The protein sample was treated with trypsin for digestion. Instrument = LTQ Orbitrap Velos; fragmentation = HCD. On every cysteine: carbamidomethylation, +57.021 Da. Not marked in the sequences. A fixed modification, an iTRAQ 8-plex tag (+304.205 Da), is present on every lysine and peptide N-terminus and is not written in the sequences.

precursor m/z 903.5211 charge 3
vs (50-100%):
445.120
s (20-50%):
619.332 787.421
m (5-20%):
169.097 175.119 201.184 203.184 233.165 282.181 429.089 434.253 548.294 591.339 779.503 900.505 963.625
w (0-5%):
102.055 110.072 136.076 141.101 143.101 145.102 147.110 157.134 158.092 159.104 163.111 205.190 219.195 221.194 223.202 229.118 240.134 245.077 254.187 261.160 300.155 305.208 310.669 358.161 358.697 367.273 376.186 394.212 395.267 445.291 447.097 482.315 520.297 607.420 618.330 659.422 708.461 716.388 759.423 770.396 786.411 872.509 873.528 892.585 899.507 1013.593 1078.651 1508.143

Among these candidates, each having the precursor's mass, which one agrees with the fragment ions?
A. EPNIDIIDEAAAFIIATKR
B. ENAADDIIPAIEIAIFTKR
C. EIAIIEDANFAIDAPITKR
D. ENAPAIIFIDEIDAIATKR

The answer is D.

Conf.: firm, 99%
Ion assignments:
m/z 102.055: immonium E
m/z 158.092: y1-NH3+
m/z 175.119: y1+
m/z 240.134: int APA
m/z 282.181: int PAI
m/z 300.155: int IDA
m/z 305.208: cleaved tag
m/z 358.161: int IDE
m/z 376.186: int FID
m/z 395.267: int PAII
m/z 434.253: b1+
m/z 482.315: y6++
m/z 520.297: a2+
m/z 548.294: b2+
m/z 591.339: a3+
m/z 607.420: y2+
m/z 619.332: b3+
m/z 708.461: y3+
m/z 716.388: b4+
m/z 759.423: a5+
m/z 770.396: b5-NH3+
m/z 779.503: y4+
m/z 787.421: b5+
m/z 872.509: a6+
m/z 892.585: y5+
m/z 900.505: b6+
m/z 963.625: y6+
m/z 1013.593: b7+
m/z 1078.651: y7+